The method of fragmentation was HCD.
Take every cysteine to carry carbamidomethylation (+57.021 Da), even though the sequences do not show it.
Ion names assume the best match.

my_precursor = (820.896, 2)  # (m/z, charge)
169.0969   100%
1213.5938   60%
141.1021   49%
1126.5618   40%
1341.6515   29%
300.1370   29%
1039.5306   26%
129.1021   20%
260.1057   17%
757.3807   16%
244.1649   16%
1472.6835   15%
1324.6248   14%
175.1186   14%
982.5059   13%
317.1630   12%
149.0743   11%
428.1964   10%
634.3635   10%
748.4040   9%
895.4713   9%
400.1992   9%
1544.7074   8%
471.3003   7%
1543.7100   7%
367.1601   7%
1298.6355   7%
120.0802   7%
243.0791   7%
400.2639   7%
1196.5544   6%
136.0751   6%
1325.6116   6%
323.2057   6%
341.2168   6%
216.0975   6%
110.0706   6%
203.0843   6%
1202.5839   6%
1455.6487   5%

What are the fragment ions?
ion	m/z
y2 +PK	244.1649
y3 +R	400.2639
y4 +A	471.3003
y5 +Y	634.3635
y6 +N	748.4040
y7 +F	895.4713
y8 +S	982.5059
y9 +G	1039.5306
y10 +S	1126.5618
y11 +S	1213.5938
y12 +Q	1341.6515
y13 +M	1472.6835
y14 +A	1543.7100
b2 +PA	169.0969
b3 +M	300.1370
b4 +Q	428.1964
y1-H2O	129.1021
y11-NH3	1196.5544
y12-NH3	1324.6248
y13-NH3	1455.6487
a2	141.1021
a4	400.1992
internal AM	203.0843
internal QS	216.0975
internal MQ	260.1057
F immonium	120.0802
Y immonium	136.0751
y14 iso1	1544.7074

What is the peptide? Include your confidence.
PAMQSSGSFNYARPK
Chance of being right: 99%

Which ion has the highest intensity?
The m/z 169.0969 peak is b2, meaning the first 2 residues (PA), charge 1+.